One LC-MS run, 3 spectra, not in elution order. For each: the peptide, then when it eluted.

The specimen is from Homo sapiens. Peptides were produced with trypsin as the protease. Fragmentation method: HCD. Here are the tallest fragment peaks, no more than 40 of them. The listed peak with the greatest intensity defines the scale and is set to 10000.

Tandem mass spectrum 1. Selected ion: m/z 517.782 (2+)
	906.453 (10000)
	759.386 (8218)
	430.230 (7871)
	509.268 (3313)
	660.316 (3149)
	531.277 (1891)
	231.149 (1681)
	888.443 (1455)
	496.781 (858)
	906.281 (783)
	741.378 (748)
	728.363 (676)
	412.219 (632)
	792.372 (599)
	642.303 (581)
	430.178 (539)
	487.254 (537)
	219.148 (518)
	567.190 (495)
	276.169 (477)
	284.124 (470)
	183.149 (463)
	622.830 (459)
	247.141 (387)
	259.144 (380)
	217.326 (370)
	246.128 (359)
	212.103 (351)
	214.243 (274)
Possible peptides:
- KFVETPGQ(deam)K - 99%
Ions assigned:
430.230 → y4
531.277 → y5 +T
660.316 → y6 +E
759.386 → y7 +V
906.453 → y8 +F
276.169 → b2 +KF
888.443 → b8
412.219 → y4-H2O
642.303 → y6-H2O
741.378 → y7-H2O
259.144 → b2-NH3
487.254 → b4-NH3
509.268 → precursor-NH3 2+
219.148 → FV-CO internal
247.141 → FV internal
284.124 → PGQ(deam) internal
Recorded at 28.9 min

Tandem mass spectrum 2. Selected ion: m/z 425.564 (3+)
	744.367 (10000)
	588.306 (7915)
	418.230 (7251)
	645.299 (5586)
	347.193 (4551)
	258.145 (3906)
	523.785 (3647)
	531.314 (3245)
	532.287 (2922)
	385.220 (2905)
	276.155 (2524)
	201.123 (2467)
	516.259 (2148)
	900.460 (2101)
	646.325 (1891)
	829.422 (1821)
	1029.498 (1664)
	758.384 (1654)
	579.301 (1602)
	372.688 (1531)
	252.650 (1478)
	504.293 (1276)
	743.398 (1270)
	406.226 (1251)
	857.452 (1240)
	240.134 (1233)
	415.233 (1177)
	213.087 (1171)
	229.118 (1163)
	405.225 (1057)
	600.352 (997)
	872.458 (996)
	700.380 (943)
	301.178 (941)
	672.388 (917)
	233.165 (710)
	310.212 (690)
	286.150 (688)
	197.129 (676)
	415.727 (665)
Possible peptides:
- VERFPDLAAEK - 99%
Ions assigned:
276.155 → y2 +EK
347.193 → y3 +A
418.230 → y4 +A
531.314 → y5 +L
743.398 → y7 +PD
523.785 → y9 2+ +RF
588.306 → y10 2+ +E
229.118 → b2 +VE
385.220 → b3 +R
532.287 → b4 +F
744.367 → b6 +PD
372.688 → b6 2+
857.452 → b7 +L
258.145 → y2-H2O
872.458 → y8-H2O
579.301 → y10-H2O 2+
201.123 → a2
504.293 → a4
213.087 → PD internal
286.150 → ER internal
516.259 → RFPD internal
Recorded at 62.8 min

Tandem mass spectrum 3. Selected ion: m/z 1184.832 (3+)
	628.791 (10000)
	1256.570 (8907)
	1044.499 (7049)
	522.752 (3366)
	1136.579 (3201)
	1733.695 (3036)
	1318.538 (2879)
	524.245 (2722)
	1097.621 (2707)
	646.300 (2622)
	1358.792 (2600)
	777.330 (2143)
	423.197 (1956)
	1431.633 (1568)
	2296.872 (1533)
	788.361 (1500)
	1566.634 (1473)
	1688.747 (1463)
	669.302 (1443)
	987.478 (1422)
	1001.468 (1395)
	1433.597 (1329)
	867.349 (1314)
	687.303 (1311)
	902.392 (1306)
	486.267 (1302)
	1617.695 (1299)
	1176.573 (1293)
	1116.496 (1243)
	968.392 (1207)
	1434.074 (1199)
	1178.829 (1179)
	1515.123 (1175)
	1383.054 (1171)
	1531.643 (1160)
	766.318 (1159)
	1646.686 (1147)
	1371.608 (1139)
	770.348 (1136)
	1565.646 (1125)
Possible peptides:
- (carb)-IEHTYTGGVDSDLGEAMSDC(cam)DPDGPLMC(cam)HTTK - 99%
Ions assigned:
486.267 → y4
646.300 → y5 +C(cam)
777.330 → y6 +M
987.478 → y8 +PL
1044.499 → y9 +G
522.752 → y9 2+
1256.570 → y11 +PD
628.791 → y11 2+
1371.608 → y12 +D
1531.643 → y13 +C(cam)
766.318 → y13 2+
1646.686 → y14 +D
1733.695 → y15 +S
867.349 → y15 2+
968.392 → y17 2+ +AM
1383.054 → y26 2+
1433.597 → y27 2+ +T
1515.123 → y28 2+ +Y
1565.646 → y29 2+ +T
423.197 → b3 +(carb)-IEH
524.245 → b4 +T
687.303 → b5 +Y
788.361 → b6 +T
902.392 → b8 +GG
1001.468 → b9 +V
1116.496 → b10 +D
1318.538 → b12 +SD
1431.633 → b13 +L
1617.695 → b15 +GE
1688.747 → b16 +A
2296.872 → b21
669.302 → b5-H2O
770.348 → b6-H2O
1178.829 → precursor-H2O 3+
Recorded at 114.0 min